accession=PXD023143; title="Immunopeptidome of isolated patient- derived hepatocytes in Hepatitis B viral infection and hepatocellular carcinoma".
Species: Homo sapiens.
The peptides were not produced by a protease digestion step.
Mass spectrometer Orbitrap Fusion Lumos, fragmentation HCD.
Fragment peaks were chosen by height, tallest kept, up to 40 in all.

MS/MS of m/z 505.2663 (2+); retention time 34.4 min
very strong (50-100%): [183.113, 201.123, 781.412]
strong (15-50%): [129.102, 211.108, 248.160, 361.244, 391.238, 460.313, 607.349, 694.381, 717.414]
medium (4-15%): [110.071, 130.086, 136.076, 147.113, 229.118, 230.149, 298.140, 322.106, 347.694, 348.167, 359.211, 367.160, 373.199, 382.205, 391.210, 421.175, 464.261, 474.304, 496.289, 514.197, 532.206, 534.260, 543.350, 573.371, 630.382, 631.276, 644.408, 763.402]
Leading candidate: EVSSM[Oxidation]VLTK - 99%
Elemental formula: C42H76N10O16S; Mass error: +1.9 ppm; Bond coverage: 7 of 8; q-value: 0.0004; From protein: Heat shock cognate 71 kDa protein (HSPA8, P11142); Residues: 118-126; Protein's organism: Homo sapiens; Measured neutral mass: 1008.518 Da; Order taken from the database: E1-V2
Assigned peaks: 781.412 (y_7), 201.123 (a_2), 717.414 (y_7-CH4SO), 694.381 (y_6), 248.160 (y_2), 607.349 (y_5), 361.244 (y_3), 460.313 (y_4), 129.102 (y_1-H2O), 211.108 (b_2-H2O), 391.210 (y_7(2+)), 147.113 (y_1), 630.382 (y_6-CH4SO), 229.118 (b_2), 421.175 (internal VSSM[Oxidation]), 382.205 (y_7-H2O(2+)), 298.140 (b_3-H2O), 532.206 (b_5-H2O), 347.694 (y_6(2+)), 763.402 (y_7-H2O), 130.086 (y_1-NH3), 322.106 (internal SSM[Oxidation]), 359.211 (y_7-CH4SO(2+)), 631.276 (b_6-H2O), 543.350 (y_5-CH4SO), 230.149 (y_2-H2O)